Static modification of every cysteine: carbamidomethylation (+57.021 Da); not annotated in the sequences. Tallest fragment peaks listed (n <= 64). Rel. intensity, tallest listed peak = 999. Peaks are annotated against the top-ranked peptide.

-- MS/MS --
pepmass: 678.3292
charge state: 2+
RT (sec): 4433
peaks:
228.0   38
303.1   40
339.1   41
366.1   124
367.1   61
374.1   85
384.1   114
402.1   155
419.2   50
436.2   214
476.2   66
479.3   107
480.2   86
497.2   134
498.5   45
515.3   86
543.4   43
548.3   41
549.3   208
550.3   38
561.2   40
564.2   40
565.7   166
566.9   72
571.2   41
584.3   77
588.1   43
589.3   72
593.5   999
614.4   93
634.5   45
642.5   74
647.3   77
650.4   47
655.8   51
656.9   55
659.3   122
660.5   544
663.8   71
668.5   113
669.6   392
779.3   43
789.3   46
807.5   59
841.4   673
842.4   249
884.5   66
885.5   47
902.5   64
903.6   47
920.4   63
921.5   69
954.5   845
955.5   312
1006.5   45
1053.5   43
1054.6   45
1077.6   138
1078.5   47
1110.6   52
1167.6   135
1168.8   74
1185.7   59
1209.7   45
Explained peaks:
436.2 y3 +CEK
549.3 y4 +L
841.4 y6 +YE
954.5 y7 +L
1053.5 y8 +V
1110.6 y9 +G
1167.6 y10 +G
584.3 y10++
303.1 b4
402.1 b5 +V
515.3 b6 +L
807.5 b8 +YE
920.4 b9 +L
1209.7 b11 +CE
419.2 y3-NH3
384.1 b5-H2O
497.2 b6-H2O
789.3 b8-H2O
902.5 b9-H2O
374.1 a5
669.6 precursor-H2O++
550.3 y4 iso1
842.4 y6 iso1
903.6 b9-H2O iso1
955.5 y7 iso1
1168.8 y10 iso1
Interpretation: STGGVLYELCEK
Posterior probability: 99%
Chemical formula: C58H94N14O21S | Theoretical neutral mass: 1354.6439 Da | Error: -0.0 ppm | Bond coverage: 8 of 11 | Measured neutral mass: 1354.644 Da

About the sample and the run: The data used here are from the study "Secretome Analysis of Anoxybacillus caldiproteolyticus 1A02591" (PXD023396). Biological source: Thermaerobacillus caldiproteolyticus. Recorded for this sample: strain: 1A02591; material: culture supernatant (secretome); medium: casein medium (0.3% casein, 0.2% yeast extract, artificial seawater, pH 7.5); time: 12 h growth at 55°C; extract: TCA/acetone precipitated proteins, trypsin digest; genome: JAEILW000000000. Protease: trypsin. For these measurements the instrument was LTQ Orbitrap Elite and fragmentation was done by CID. Fragment m/z values are accurate only to about 0.5.